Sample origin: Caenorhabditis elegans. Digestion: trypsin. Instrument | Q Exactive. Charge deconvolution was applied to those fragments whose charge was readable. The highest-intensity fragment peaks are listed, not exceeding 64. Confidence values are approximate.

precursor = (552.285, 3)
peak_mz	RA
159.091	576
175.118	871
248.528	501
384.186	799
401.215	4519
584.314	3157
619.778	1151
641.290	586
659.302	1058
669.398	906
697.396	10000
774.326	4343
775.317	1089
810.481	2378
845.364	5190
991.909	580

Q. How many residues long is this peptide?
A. It contains 14 residues.

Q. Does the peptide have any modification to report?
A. No.

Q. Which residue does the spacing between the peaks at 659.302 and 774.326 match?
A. A difference of 115.024 is observed; it matches aspartate (D), residue mass 115.027.

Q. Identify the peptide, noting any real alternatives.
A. NRLEALLADEEPER
Conf.: very strong

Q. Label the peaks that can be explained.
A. 175.118 y1+ | 384.186 y3-NH3+ | 401.215 y3+ | 584.314 b5+ | 641.290 y5-H2O+ | 659.302 y5+ | 697.396 b6+ | 774.326 y6+ | 810.481 b7+ | 845.364 y7+

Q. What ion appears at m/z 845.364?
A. mz=845.364; ion=y7+; description=the last 7 residues (ADEEPER), charge 1+

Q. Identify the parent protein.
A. Cyclin-dependent kinase 11.2 (cdk-11.2, Q23357), residues 632 to 645.

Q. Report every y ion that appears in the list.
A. y1, y3, y5, y6 and y7.

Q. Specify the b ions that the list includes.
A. b5, b6 and b7.